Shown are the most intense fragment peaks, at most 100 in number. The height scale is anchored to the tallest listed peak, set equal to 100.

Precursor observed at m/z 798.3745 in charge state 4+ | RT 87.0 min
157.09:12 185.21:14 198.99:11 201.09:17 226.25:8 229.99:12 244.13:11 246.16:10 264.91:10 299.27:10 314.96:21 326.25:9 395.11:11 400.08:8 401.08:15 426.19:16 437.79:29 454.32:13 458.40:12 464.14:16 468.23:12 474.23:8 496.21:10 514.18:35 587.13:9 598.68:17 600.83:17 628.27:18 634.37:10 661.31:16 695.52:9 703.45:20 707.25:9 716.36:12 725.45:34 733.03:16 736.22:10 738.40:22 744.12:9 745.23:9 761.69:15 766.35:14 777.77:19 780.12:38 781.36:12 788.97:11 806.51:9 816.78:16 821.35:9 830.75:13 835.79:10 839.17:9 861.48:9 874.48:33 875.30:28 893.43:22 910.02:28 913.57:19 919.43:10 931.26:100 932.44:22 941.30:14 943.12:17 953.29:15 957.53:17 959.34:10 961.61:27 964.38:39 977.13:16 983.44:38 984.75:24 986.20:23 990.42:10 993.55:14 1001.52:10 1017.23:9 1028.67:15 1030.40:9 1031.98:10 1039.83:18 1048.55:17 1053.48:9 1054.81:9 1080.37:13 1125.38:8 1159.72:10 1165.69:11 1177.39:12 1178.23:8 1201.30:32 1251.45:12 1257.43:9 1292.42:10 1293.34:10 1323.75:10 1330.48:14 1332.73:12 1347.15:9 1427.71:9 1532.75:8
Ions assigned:
y8	861.48
y9	990.42
y13++	780.12
y17++	1030.40
y20++	1201.30
y23+++	931.26
y24+++	964.38
y25+++	983.44
b1	157.09
b2	244.13
b4	400.08
b5	514.18
b14++	816.78
b19++	1165.69
b5-H2O or y9++	496.21
Putative IDs: {"[+42.0106]-NSGVNYLILDDDDRERPWEPAAAQM[+15.9949]EK": 0.90}
Mods: acetylation on the N-terminus and oxidation on M25; Molecular formula: C136H208N38O49S; Monoisotopic mass: 3189.4673 Da; Mass error: +0.5 ppm; Intensity explained: 24%; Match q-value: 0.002; Protein match: Breast cancer anti-estrogen resistance protein 3 (BCAR3, O75815); Position in protein: 470-496; Organism: Homo sapiens; Observed mass: 3189.469 Da; Residues whose order the peaks leave open: Y6-L7, I8-D10, D11-R14, E15-W18, P20-K27

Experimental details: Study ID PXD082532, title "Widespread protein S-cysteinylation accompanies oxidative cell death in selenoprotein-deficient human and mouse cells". Organisms in this study: Homo sapiens and Mus musculus. Sample conditions: extract: in-gel tryptic digest. Protease: trypsin. Note that the data were acquired on Orbitrap Fusion Lumos with HCD fragmentation. MS2 resolution: low (0.5 m/z tolerance).